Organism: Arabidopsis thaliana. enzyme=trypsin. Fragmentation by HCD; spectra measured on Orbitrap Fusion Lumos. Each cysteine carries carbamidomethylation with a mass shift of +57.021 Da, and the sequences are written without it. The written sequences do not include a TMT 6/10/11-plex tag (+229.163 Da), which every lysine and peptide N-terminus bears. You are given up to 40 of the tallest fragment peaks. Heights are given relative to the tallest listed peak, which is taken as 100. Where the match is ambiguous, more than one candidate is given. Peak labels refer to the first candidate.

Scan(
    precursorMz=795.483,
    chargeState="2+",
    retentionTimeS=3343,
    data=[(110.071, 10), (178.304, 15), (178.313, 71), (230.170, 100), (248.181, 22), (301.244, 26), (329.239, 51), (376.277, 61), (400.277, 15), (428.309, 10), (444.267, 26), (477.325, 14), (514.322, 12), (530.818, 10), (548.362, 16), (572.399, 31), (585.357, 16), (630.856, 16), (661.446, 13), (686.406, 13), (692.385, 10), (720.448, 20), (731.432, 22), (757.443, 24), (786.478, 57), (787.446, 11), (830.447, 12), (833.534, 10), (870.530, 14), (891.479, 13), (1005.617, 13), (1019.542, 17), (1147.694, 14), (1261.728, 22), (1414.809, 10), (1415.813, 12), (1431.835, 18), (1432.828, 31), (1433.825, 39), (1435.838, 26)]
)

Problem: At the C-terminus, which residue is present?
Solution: K = lysine.

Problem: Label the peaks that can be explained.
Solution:
m/z 230.170: tag ion
m/z 301.244: a1
m/z 329.239: b1
m/z 376.277: y1
m/z 400.277: b2
m/z 514.322: b3
m/z 585.357: b4
m/z 686.406: b5
m/z 720.448: y5
m/z 757.443: b6
m/z 786.478: precursor-H2O^2
m/z 833.534: y6
m/z 870.530: b7
m/z 1005.617: y8
m/z 1261.728: y11

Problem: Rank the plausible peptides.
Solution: VANATAISSGIK
Estimated probability: 0.99
Looks chimeric with: FSVEQAQPVK, charge 2, m/z 795.97; its peaks: y3 572.399, b4 692.385, b6 891.479, b7 1019.542